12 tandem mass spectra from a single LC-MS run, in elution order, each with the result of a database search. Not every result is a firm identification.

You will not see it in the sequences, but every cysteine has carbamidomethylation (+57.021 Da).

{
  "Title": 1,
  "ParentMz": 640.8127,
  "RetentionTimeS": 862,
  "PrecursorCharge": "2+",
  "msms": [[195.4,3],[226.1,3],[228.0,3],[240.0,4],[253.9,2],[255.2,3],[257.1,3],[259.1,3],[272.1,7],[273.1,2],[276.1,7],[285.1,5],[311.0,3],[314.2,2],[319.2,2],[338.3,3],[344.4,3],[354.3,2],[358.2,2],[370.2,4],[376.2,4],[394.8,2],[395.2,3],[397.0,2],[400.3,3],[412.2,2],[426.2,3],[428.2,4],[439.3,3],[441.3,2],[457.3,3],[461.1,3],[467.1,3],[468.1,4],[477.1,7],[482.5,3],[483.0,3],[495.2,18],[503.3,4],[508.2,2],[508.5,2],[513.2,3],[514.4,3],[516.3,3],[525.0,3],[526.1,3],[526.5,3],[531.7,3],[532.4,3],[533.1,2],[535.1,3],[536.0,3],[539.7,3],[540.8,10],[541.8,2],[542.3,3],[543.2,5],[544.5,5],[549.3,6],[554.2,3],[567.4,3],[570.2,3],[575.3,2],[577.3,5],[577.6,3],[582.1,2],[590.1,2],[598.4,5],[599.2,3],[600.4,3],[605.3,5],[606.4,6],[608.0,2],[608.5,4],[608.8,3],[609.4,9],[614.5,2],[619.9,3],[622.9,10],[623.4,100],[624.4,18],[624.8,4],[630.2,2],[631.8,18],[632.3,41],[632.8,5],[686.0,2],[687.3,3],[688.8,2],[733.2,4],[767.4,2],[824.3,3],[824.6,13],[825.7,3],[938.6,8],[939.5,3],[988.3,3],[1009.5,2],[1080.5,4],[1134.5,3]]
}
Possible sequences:
* EAAANGGSPHLEK: 90%
Mods: none; Chemical formula: C53H85N17O20; Error: -3.8 ppm; Protein: Zinc finger C2H2 LYAR-type domain-containing protein (AB1Y20_013367, A0AB34IHK7)
Ion assignments: 259.1 -> y(2)-17 | 272.1 -> b(3) | 276.1 -> y(2) | 439.3 -> b(5)-18 | 457.3 -> b(5) | 540.8 -> y(11)^2+ | 554.2 -> b(7)-17 | 623.4 -> y(5) | 624.4 -> y(5) isotope | 632.3 -> precursor-18^2+ | 767.4 -> y(7) | 824.6 -> y(8) | 825.7 -> y(8) isotope | 938.6 -> y(9) | 939.5 -> y(9) isotope | 1009.5 -> y(10) | 1080.5 -> y(11)

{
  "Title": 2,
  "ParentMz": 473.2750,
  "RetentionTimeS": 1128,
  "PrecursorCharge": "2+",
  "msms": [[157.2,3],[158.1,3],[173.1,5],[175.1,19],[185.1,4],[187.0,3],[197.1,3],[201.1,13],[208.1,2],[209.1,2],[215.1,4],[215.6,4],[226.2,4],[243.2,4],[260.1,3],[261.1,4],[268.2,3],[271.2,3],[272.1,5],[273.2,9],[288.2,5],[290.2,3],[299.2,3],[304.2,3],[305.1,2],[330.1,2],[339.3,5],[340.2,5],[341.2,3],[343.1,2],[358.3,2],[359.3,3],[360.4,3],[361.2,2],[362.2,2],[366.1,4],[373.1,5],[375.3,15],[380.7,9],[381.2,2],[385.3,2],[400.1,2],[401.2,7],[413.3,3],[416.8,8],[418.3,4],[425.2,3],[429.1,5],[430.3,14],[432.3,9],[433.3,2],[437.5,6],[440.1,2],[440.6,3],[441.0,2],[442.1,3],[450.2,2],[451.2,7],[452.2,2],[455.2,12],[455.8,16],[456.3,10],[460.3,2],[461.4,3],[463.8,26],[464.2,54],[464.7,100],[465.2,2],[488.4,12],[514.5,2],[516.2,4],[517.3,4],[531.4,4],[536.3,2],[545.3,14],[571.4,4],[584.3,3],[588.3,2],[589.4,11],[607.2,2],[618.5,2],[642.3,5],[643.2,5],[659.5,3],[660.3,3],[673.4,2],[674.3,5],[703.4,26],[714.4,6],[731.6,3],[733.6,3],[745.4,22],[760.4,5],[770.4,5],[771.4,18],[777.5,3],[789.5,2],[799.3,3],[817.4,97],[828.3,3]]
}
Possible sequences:
* KNNTLSLR: 98%
Mods: none; Chemical formula: C39H72N14O13; Error: -5.2 ppm; Protein: Ribosomal protein L15 (AB1Y20_006110, A0AB34J379)
Ion assignments: 158.1 -> y(1)-17 | 175.1 -> y(1) | 215.1 -> a(2) | 226.2 -> b(2)-17 | 243.2 -> b(2) | 271.2 -> y(2)-17 | 288.2 -> y(2) | 358.3 -> y(3)-17 | 375.3 -> y(3) | 430.3 -> a(4) | 464.7 -> precursor-18^2+ | 488.4 -> y(4) | 589.4 -> y(5) | 703.4 -> y(6) | 771.4 -> b(7) | 817.4 -> y(7)

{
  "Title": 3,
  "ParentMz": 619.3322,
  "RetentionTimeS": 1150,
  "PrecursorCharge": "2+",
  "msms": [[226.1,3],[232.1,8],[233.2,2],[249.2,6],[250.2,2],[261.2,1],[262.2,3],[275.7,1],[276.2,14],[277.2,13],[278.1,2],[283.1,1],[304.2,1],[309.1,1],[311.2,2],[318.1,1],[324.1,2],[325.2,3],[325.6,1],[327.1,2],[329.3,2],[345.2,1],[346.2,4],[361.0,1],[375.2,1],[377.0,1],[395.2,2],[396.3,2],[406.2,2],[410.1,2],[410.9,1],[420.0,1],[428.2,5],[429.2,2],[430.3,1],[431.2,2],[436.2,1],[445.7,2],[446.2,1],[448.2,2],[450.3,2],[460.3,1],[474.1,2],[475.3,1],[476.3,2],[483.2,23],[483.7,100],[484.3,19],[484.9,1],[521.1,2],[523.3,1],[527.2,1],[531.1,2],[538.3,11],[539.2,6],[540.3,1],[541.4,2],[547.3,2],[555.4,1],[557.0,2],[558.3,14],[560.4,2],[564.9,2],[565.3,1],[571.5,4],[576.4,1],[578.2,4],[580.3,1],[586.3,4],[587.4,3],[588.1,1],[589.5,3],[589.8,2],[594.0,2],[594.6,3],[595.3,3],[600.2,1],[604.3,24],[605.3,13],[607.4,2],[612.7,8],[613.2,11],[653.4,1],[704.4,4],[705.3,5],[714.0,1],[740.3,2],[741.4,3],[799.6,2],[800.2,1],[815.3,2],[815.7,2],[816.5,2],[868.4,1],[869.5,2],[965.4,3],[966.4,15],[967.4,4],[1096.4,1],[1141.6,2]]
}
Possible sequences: no peptide assigned

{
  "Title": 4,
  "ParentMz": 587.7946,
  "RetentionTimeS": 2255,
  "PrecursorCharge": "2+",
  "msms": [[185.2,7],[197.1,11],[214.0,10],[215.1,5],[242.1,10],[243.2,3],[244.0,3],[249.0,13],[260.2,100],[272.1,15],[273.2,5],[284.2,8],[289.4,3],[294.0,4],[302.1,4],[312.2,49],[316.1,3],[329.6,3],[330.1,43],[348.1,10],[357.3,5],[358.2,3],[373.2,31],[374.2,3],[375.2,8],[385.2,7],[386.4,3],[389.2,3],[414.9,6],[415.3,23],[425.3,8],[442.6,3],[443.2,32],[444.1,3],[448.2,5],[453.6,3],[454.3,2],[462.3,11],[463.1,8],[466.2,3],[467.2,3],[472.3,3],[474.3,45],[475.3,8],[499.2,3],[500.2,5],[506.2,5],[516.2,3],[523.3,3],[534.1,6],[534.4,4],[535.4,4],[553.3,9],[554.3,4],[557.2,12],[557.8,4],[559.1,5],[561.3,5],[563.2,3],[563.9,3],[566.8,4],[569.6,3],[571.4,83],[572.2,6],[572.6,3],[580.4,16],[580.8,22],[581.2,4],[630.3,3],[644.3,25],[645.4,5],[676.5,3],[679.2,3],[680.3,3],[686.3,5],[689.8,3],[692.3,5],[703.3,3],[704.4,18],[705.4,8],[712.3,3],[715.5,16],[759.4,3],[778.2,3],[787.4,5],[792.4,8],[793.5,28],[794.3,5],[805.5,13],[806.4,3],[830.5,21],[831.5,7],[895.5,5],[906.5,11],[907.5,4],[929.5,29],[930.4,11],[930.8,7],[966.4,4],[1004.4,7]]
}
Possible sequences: not identified

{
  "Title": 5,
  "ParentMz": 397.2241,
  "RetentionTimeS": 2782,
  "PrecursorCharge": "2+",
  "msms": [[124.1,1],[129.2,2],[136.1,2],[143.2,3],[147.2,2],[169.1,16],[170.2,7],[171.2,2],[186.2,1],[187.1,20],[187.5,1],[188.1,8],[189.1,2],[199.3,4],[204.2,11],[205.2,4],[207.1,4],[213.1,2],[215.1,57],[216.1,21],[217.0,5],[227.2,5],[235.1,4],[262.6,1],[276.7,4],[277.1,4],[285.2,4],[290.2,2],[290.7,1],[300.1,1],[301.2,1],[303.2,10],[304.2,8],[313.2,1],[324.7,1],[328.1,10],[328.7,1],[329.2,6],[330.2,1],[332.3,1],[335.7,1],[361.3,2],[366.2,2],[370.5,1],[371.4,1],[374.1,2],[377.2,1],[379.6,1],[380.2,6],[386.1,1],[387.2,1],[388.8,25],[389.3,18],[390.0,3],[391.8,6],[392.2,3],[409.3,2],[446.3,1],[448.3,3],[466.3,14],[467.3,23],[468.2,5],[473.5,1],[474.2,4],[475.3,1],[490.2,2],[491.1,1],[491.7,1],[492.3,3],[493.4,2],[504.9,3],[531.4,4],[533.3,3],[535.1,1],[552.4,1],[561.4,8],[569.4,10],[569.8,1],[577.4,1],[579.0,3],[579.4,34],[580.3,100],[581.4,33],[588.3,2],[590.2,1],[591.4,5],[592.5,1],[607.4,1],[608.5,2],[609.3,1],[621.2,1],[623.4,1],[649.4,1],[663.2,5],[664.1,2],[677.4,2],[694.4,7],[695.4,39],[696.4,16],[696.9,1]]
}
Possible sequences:
* VDLYVGK: 90%
Mods: none; Chemical formula: C37H60N8O11; Error: -5.7 ppm
Ion assignments: 136.1 -> immonium Y | 147.2 -> y(1) | 187.1 -> a(2) or y(2)-17 | 204.2 -> y(2) | 215.1 -> b(2) | 285.2 -> y(3)-18 | 303.2 -> y(3) | 328.1 -> b(3) | 448.3 -> y(4)-18 | 466.3 -> y(4) | 561.4 -> y(5)-18 | 579.4 -> y(5) | 694.4 -> y(6)

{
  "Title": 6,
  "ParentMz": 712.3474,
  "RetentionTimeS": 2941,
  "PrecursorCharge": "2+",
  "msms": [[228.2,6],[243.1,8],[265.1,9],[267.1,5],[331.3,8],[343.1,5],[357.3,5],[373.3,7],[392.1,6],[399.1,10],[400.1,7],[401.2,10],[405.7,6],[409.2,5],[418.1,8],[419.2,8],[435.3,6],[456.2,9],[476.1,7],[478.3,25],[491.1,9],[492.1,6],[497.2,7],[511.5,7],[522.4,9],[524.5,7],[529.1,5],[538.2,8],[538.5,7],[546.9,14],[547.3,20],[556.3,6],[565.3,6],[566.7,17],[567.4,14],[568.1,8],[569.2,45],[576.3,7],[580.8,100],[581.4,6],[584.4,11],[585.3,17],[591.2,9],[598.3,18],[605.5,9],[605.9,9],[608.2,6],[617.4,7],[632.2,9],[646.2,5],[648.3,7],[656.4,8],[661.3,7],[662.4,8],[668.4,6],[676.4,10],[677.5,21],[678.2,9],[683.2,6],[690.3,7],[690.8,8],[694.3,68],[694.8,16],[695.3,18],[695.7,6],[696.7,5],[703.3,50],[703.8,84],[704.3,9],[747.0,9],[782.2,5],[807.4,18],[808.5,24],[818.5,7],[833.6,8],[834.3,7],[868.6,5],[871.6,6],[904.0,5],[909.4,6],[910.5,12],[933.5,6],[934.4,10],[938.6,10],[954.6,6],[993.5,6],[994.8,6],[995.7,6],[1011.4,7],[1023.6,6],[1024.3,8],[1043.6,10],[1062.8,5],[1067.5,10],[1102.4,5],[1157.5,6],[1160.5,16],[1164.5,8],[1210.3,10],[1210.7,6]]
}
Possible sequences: unassigned

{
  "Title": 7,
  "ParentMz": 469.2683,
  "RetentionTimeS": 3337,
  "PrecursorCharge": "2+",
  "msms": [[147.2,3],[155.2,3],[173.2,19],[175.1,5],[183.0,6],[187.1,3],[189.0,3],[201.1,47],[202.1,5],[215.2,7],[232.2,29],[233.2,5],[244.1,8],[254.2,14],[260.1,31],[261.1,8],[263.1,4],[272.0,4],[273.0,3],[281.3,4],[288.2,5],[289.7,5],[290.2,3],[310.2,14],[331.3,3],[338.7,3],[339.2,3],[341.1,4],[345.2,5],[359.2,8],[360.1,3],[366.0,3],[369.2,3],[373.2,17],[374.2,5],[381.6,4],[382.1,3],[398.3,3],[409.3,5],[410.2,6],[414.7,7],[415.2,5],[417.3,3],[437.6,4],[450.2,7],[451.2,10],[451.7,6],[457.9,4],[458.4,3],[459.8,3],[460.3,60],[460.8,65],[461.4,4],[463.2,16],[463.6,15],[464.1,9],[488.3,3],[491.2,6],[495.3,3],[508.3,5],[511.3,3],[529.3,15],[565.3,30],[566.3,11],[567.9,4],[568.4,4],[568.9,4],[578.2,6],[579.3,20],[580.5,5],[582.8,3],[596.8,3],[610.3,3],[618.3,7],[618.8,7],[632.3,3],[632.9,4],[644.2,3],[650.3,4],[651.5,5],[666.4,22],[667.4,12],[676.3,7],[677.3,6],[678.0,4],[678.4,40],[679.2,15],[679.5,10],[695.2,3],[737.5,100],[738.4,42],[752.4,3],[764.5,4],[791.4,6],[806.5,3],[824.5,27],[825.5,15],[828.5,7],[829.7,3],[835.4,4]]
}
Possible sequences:
* LSASGLVYK: 95%
Mods: none; Chemical formula: C43H72N10O13; Error: -6.4 ppm; Protein: Uncharacterized protein (AB1Y20_001975, A0AB34J7Q3)
Ion assignments: 147.2 -> y(1) | 173.2 -> a(2) | 201.1 -> b(2) | 244.1 -> a(3) | 254.2 -> b(3)-18 | 310.2 -> y(2) | 359.2 -> b(4) | 360.1 -> b(4) isotope | 398.3 -> b(5)-18 | 409.3 -> y(3) | 460.3 -> precursor-18^2+ | 511.3 -> b(6)-18 | 529.3 -> b(6) | 579.3 -> y(5) | 580.5 -> y(5) isotope | 666.4 -> y(6) | 667.4 -> y(6) isotope | 737.5 -> y(7) | 738.4 -> y(7) isotope | 791.4 -> b(8) | 824.5 -> y(8) | 825.5 -> y(8) isotope

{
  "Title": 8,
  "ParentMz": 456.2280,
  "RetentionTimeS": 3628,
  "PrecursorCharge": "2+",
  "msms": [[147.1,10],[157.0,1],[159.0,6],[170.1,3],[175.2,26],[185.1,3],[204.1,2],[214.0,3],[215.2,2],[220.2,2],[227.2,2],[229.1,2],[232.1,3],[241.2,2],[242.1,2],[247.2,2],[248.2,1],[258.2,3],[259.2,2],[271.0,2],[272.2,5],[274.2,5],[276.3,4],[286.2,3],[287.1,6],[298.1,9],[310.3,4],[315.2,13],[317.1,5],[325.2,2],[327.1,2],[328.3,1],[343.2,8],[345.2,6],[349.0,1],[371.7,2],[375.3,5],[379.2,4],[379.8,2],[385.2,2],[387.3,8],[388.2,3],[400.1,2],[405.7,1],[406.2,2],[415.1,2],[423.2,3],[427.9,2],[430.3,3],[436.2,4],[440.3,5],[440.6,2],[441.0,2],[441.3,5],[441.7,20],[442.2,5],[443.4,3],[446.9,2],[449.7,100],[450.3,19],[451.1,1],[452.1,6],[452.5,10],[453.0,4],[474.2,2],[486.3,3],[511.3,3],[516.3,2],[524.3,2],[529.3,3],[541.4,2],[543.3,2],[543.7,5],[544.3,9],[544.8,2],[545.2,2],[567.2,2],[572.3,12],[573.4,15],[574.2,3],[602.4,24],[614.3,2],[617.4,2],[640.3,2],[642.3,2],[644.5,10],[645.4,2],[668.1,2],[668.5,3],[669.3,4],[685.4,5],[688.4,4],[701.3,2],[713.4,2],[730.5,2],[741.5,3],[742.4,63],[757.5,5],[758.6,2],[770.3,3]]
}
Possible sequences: unidentified

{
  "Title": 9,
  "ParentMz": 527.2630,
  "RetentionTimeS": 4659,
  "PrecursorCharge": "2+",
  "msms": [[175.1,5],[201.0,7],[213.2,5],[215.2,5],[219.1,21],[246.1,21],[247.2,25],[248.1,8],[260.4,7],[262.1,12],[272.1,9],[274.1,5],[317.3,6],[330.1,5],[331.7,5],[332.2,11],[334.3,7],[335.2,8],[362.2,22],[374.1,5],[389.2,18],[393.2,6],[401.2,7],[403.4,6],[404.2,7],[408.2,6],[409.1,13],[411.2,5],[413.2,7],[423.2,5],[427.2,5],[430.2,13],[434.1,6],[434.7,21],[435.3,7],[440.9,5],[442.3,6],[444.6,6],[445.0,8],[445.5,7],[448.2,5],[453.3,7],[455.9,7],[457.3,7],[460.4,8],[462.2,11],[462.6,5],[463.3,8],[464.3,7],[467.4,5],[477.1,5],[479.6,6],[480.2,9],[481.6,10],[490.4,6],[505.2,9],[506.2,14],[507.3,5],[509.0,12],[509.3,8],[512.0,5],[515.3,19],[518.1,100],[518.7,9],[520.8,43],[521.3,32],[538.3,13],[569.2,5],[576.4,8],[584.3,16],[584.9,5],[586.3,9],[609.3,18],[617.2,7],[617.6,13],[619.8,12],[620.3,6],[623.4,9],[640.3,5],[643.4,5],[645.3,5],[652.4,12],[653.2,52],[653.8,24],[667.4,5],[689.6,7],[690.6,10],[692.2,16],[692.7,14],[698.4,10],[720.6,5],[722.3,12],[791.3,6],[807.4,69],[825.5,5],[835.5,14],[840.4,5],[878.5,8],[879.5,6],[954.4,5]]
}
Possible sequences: not identified

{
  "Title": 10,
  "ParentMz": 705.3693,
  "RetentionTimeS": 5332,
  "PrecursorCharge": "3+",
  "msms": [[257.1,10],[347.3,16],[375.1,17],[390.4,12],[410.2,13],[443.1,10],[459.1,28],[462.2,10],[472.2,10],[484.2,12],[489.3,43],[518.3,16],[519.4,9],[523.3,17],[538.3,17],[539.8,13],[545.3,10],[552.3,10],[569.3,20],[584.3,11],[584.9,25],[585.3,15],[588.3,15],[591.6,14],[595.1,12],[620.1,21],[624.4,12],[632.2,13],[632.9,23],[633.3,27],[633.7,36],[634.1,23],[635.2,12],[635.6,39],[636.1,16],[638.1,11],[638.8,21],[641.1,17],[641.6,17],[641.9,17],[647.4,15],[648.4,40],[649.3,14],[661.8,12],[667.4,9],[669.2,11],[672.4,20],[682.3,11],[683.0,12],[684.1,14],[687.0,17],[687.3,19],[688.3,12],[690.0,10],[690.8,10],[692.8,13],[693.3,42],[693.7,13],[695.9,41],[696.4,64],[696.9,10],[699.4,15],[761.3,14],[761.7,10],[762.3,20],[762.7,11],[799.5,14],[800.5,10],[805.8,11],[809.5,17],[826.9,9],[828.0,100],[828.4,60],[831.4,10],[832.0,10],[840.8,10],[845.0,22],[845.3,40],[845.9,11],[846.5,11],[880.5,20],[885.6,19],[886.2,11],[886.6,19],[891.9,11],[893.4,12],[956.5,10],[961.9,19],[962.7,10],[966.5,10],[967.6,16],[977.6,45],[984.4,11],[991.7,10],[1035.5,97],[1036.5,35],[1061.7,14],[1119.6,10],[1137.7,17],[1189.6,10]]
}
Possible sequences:
* (pyro)-QFAGQHEVGVTPAHLELGLK: 90%
Mods: cyclisation to pyroglutamate on the N-terminus; Chemical formula: C96H148N26O28; Error: -4.5 ppm; Protein: cGMP-dependent protein kinase (AB1Y20_006698, A0AB34J133)
Ion assignments: 489.3 -> y(9)^2+ | 539.8 -> y(10)^2+ | 569.3 -> b(11)^2+ | 667.4 -> y(13)^2+ | 672.4 -> y(6) | 809.5 -> y(7) | 880.5 -> y(8) | 977.6 -> y(9) | 1119.6 -> b(11)-18

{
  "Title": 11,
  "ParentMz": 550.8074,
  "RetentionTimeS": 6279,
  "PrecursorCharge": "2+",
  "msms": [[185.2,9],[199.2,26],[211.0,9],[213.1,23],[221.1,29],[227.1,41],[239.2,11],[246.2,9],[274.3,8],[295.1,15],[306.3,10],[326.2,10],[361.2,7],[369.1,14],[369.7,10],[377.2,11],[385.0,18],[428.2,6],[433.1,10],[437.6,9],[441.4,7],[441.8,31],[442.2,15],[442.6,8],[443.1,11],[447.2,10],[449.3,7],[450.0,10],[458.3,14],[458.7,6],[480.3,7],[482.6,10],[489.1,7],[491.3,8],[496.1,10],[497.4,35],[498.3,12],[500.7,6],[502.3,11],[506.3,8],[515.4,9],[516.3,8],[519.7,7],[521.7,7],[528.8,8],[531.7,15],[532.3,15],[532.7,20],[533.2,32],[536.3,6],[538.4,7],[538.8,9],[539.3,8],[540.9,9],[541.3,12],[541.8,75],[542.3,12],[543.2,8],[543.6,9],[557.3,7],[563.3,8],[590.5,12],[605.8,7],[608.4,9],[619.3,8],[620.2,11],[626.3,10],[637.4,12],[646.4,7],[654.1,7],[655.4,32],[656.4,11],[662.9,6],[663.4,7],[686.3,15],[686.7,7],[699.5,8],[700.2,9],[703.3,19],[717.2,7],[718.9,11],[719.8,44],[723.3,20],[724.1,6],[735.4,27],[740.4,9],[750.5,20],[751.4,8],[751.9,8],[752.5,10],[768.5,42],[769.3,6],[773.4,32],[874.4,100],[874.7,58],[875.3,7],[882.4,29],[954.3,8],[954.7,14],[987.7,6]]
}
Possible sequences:
* LITFFQGFK: 75%
Ion assignments: 199.2 -> a(2) | 227.1 -> b(2) | 541.8 -> precursor-18^2+ | 626.3 -> y(5) | 750.5 -> b(6) | 751.4 -> b(6) isotope | 773.4 -> y(6) | 874.4 -> y(7) | 954.7 -> b(8) | 987.7 -> y(8)

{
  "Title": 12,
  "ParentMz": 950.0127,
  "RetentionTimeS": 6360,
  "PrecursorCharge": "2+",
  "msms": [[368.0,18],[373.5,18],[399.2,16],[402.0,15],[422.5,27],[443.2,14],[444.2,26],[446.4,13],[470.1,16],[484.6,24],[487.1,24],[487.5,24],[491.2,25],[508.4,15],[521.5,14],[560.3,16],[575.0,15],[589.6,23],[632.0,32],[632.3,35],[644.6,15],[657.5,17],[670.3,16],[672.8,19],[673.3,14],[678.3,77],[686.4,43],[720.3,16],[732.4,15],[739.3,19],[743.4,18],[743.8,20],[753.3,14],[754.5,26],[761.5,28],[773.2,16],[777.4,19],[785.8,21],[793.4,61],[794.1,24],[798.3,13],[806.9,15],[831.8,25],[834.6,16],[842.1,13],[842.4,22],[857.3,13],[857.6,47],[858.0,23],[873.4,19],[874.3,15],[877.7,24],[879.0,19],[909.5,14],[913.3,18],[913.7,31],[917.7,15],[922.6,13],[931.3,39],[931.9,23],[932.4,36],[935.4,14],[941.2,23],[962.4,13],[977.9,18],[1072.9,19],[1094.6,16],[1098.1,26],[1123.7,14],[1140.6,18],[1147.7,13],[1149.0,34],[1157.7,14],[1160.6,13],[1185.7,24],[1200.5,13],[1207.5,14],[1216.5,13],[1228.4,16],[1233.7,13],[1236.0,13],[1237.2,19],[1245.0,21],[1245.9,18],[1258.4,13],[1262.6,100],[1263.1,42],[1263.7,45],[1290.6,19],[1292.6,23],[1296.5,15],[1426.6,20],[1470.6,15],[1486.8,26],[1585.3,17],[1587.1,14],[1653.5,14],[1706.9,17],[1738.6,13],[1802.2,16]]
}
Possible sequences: no peptide assigned

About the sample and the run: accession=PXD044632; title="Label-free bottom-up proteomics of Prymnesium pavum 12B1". Taxonomy: Prymnesium parvum. Proteins were proteolysed with trypsin. Spectra were recorded on Orbitrap Fusion using CID fragmentation. The fragment scans are low resolution (about ±0.5 m/z).